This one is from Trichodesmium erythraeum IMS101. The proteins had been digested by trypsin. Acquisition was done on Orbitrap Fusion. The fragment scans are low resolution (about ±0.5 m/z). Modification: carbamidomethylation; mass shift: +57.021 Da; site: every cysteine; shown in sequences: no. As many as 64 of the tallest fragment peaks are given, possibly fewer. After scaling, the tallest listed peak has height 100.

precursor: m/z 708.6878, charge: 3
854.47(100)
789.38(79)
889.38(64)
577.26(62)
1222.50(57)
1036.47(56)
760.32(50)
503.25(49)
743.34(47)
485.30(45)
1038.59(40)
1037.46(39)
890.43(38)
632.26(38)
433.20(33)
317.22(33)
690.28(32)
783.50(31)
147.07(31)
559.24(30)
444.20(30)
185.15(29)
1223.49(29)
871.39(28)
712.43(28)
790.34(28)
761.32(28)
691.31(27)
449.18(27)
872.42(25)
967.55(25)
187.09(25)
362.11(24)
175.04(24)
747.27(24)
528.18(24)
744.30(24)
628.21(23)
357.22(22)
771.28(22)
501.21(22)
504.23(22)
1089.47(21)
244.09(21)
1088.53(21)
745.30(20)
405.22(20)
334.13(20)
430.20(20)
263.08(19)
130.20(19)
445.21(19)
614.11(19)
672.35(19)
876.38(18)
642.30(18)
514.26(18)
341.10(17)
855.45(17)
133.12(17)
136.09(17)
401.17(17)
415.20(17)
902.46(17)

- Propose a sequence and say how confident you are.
  1) VLKDEGFIGEFEQEGEGIK: very high, 99%

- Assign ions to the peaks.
  y(1) (147.07); y(3) (317.22); y(5) (503.25); y(6) (632.26); y(7) (760.32); y(8) (889.38); y(9) (1036.47); y(11) (1222.50); b(3) (341.10); b(6) (642.30); b(7) (789.38); b(8) (902.46); b(10) (1088.53); b(13)^2 (747.27); y(7)-17 (743.34); y(8)-18 (871.39); b(7)-18 (771.28); a(2) (185.15); y(5) 13C (504.23); y(7)-17 13C (744.30); y(7) 13C (761.32); b(7) 13C (790.34); y(8) 13C (890.43); y(9) 13C (1037.46); y(11) 13C (1223.49)

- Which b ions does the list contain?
  b3, b6, b7, b8, b10 and b13.

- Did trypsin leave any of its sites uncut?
  Missed after K3; count 1.